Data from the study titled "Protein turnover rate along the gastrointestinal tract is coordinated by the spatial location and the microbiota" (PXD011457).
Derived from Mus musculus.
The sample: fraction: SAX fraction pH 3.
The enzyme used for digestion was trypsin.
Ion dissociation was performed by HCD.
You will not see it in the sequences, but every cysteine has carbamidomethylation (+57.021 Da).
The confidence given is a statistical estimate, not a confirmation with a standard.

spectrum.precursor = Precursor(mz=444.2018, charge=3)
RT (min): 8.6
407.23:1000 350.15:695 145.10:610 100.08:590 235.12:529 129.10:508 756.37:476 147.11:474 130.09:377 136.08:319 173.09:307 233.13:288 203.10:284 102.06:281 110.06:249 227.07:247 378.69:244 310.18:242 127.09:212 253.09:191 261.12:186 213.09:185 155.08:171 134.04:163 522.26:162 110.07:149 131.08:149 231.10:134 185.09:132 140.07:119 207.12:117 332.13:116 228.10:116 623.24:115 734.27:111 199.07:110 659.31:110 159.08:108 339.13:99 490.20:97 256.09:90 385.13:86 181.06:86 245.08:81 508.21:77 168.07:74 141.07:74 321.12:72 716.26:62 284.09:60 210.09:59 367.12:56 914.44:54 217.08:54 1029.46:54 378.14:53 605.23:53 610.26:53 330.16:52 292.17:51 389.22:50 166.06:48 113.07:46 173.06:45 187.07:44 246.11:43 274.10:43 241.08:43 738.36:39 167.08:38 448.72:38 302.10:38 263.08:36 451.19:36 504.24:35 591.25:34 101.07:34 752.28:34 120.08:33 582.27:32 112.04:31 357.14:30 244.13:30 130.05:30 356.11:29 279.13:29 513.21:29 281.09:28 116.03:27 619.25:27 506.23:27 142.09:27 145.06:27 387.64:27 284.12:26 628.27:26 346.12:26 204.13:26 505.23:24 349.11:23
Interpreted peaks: 147.11 (y1 +K), 310.18 (y2 +Y), 407.23 (y3 +P), 522.26 (y4 +D), 659.31 (y5 +H), 330.16 (y5++), 756.37 (y6 +P), 378.69 (y6++), 914.44 (y8 +GT), 1029.46 (y9 +D), 173.09 (b2 +AT), 129.10 (y1-H2O), 130.09 (y1-NH3), 292.17 (y2-H2O), 389.22 (y3-H2O), 504.24 (y4-H2O), 505.23 (y4-NH3), 738.36 (y6-H2O), 448.72 (y8-H2O++), 506.23 (y9-H2O++), 155.08 (b2-H2O), 284.12 (b3-H2O), 145.10 (a2), 256.09 (int. DGT-H2O), 274.10 (int. DGT), 284.09 (int. EDG-H2O), 302.10 (int. EDG), 346.12 (int. TED), 350.15 (int. PHD), 451.19 (int. TPHD), 513.21 (int. HDPY), 610.26 (int. PHDPY), 102.06 (immonium E), 110.07 (immonium H), 136.08 (immonium Y)
Candidates, best first:
* ATEDGTPHDPYK	very high
Modified residues: none | Chemical formula: C57H83N15O22 | Calculated mass: 1329.5837 Da | Mass error: -0.1 ppm | Intensity explained: 52% | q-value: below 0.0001 | Organism: Mus musculus | Measured neutral mass: 1329.584 Da